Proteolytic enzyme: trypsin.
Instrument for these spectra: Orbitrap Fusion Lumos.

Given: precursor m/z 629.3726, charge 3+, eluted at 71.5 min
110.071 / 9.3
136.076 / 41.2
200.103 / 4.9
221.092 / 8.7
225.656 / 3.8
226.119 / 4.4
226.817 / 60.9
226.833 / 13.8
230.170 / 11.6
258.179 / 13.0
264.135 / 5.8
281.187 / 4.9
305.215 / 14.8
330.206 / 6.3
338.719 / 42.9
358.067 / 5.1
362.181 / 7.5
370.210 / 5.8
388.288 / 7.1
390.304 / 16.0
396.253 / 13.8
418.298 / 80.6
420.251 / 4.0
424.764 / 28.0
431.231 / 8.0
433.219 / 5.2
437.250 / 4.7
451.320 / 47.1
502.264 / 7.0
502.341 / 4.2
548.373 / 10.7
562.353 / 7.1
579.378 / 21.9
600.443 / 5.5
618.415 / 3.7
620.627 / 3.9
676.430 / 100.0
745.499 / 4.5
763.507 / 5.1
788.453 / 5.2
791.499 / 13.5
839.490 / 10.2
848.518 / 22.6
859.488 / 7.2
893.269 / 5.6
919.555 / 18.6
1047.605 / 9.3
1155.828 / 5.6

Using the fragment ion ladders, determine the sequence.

Neutral precursor mass: 1885.096 Da, from m/z 629.3726 at charge 3+.

Starting from water plus a proton (19.018), the y series reads from the C-terminus:
y1 451.320: +432.302 = K(+304.21)
y2 579.378: +128.058 = Q
y3 676.430: +97.052 = P
y4 839.490: +163.060 = Y
From the end of the y ladder to the whole peptide (MH+): 1046.61 = a gap (residues unknown)

Here is the b series, read from the N-terminus and starting from a proton (1.007):
b1 418.298: +417.291 = L/I with the terminal +304.21
b? 791.499: +373.201 = a gap (residues unknown)
b? 848.518: +57.019 = G
b? 919.555: +71.037 = A
b? 1047.605: +128.050 = Q

From these steps alone: [+304.2071]-L[gap 373.201]GAQYPQK[+304.2071]. Leu and Ile weigh the same, so both are written L.

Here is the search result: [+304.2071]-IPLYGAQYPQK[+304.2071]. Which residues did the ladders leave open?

PLY weighs 373.200, for the gap of 373.201.
The whole peptide comes to 1885.096 Da, against 1885.096 measured.

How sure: 99%
Peak labels:
ion	m/z
imm. Y	136.08
int AQ	200.10
int YG	221.09
int PQ	226.12
tag ion	305.22
y(3)-NH3++	330.21
y(3)++	338.72
a(1)	390.30
b(1)	418.30
y(4)++	420.25
int PLYG	431.23
y(1)	451.32
int PLYGA	502.26
y(2)-NH3	562.35
y(2)	579.38
a(3)	600.44
y(3)	676.43
a(4)	763.51
b(4)	791.50
y(4)	839.49
b(5)	848.52
b(6)	919.56
b(7)	1047.61